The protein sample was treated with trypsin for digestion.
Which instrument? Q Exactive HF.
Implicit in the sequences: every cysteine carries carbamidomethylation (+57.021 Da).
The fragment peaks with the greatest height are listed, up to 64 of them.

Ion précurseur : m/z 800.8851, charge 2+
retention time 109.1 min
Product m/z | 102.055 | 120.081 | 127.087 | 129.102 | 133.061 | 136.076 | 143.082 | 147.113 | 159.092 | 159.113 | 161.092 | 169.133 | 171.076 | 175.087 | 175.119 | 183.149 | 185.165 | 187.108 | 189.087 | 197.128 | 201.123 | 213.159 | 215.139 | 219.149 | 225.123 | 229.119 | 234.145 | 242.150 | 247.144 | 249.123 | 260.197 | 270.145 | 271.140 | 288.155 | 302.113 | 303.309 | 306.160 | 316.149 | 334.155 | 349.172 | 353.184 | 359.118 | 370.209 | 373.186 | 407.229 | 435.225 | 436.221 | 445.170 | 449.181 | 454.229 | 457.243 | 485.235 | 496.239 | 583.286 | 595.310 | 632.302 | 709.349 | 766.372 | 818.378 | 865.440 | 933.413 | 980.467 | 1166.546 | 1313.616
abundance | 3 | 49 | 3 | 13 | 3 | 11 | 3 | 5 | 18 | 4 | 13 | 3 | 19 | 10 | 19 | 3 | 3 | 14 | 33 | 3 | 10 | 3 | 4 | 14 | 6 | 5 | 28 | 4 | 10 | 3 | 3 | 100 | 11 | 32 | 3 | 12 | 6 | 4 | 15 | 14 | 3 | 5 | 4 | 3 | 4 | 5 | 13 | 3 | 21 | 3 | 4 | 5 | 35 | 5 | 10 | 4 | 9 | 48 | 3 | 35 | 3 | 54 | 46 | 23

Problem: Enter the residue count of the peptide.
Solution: 14 residues.

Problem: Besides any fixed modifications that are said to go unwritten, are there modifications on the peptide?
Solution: None to report.

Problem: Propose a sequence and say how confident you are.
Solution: TSVFWDVGNVFDSK (0.99)

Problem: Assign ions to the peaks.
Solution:
y1	147.113
y2	234.145
y3	349.172
y4	496.239
y5	595.310
y6	709.349
y7	766.372
y8	865.440
y9	980.467
y10	1166.546
y11	1313.616
b2	189.087
b3	288.155
b4	435.225
y1-H2O	129.102
b2-H2O	171.076
b3-H2O	270.145
a2	161.092
a4	407.229
int SV-CO	159.113
int SV	187.108
int VF-CO	219.149
int VF	247.144
int VGN	271.140
int WD	302.113
int FW-CO	306.160
int FW	334.155
int VGNV	370.209
int FWD	449.181
imm(F)	120.081
imm(W)	159.092

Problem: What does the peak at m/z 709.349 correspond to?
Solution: The ion at m/z 709.349 is y6, corresponding to the last 6 residues (NVFDSK), charge 1+.

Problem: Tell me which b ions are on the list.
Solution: b2, b3 and b4.

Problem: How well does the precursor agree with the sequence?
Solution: The deviation from the calculated m/z of 800.8857 is -0.8 ppm.